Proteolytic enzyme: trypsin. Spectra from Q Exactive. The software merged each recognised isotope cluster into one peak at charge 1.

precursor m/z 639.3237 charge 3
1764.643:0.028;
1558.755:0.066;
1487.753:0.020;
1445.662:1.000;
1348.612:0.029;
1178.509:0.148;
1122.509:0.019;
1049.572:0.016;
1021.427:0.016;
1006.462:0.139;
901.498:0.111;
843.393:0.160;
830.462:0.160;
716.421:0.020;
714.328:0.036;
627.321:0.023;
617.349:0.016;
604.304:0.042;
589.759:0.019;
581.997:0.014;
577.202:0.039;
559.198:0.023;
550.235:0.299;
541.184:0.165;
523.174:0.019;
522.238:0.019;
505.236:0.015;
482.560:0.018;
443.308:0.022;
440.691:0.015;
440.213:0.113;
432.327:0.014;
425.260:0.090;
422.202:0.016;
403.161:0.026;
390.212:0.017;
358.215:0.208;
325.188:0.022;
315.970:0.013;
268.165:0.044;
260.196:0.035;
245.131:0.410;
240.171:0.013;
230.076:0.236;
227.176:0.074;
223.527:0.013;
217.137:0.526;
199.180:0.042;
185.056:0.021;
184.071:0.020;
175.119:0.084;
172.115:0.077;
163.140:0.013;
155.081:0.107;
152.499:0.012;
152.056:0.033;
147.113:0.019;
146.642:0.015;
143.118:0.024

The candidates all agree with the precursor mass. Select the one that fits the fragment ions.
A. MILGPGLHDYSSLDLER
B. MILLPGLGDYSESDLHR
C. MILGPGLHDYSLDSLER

(B)
The b and y ions that match come to 4 for A, 13 for B and 4 for C.

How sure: 99%
Peak annotations: int PG (155.081), y1 (175.119), int IL-CO (199.180), a2 (217.137), int IL (227.176), b2 (245.131), int LPG (268.165), int PGLG (325.188), b3 (358.215), y7++ (422.202), y3 (425.260), int PGLGD (440.213), y10++ (589.759), y5 (627.321), y13-H2O++ (714.328), y7 (843.393), y8 (1006.462), y10 (1178.509), y12 (1348.612), y13 (1445.662), y14 (1558.755)